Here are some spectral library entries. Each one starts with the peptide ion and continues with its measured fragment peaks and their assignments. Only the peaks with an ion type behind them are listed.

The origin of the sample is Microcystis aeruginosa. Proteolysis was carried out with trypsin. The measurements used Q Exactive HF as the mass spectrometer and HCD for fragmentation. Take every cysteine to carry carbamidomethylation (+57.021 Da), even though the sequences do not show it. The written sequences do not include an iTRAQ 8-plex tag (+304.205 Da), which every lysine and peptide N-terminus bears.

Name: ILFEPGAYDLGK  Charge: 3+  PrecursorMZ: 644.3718
pico 102.055 intens. 10 <immonium E>
pico 136.076 intens. 100 <immonium Y>
pico 155.081 intens. 42 <internal PG>
pico 226.118 intens. 36 <internal PGA>
pico 251.102 intens. 8 <internal YD-CO>
pico 279.097 intens. 16 <internal YD>
pico 305.209 intens. 31 <tag ion>
pico 390.298 intens. 15 <a1>
pico 418.293 intens. 86 <b1>
pico 451.315 intens. 38 <y1>
pico 504.208 intens. 27 <internal PGAYD>
pico 508.337 intens. 80 <y2>
pico 531.377 intens. 56 <b2>
pico 621.421 intens. 26 <y3>
pico 650.451 intens. 10 <a3>
pico 678.445 intens. 29 <b3>
pico 736.447 intens. 18 <y4>
pico 779.495 intens. 8 <a4>
pico 807.488 intens. 51 <b4>
pico 961.563 intens. 10 <b6>
pico 1032.597 intens. 8 <b7>
Confidence: 0.99

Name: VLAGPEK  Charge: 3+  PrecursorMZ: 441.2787
pico 305.210 intens. 28 <tag ion>
pico 339.209 intens. 16 <y3(2+)>
pico 376.288 intens. 10 <a1>
pico 404.278 intens. 68 <b1>
pico 451.316 intens. 100 <y1>
pico 517.363 intens. 28 <b2>
pico 562.346 intens. 13 <y2-H2O>
pico 580.359 intens. 19 <y2>
Confidence: 0.98